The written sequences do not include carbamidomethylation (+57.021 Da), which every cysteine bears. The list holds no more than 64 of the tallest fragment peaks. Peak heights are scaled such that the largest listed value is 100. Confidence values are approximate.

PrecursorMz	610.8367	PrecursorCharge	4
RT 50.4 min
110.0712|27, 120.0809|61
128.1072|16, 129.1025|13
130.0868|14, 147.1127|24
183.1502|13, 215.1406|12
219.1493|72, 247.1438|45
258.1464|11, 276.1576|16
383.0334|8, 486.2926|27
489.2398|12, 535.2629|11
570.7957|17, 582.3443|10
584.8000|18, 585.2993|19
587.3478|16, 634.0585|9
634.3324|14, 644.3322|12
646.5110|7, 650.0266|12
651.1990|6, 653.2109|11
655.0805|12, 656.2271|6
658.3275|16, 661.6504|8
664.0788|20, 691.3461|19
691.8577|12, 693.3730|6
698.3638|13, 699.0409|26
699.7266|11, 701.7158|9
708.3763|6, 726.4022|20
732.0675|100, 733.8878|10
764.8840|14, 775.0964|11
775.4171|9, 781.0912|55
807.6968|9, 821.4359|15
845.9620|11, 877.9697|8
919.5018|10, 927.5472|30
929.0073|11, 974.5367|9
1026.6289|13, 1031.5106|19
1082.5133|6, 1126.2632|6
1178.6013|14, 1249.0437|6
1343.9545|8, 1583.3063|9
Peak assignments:
m/z 147.1127: y1
m/z 276.1576: y2
m/z 486.2926: y4
m/z 587.3478: y5
m/z 927.5472: y8
m/z 1026.6289: y9
m/z 582.3443: y10++
m/z 974.5367: y17++
m/z 650.0266: y17+++
m/z 699.0409: y18+++
m/z 732.0675: y19+++
m/z 781.0912: y20+++
m/z 247.1438: b2
m/z 129.1025: y1-H2O
m/z 130.0868: y1-NH3
m/z 258.1464: y2-H2O
m/z 219.1493: a2
m/z 215.1406: internal IT
m/z 110.0712: imm(H)
m/z 120.0809: imm(F)
Match: VFVFPRESVTDHVNLITPLEK 99%
Modifications: none | Formula: C113H178N28O32 | Intensity explained: 54% | Protein: Serum amyloid P-component (APCS, P02743) | Position in protein: 27-47 | Taxon: Homo sapiens

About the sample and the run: Sample organism: Homo sapiens. Digestion of the proteins employed trypsin. The spectra were recorded with HCD fragmentation.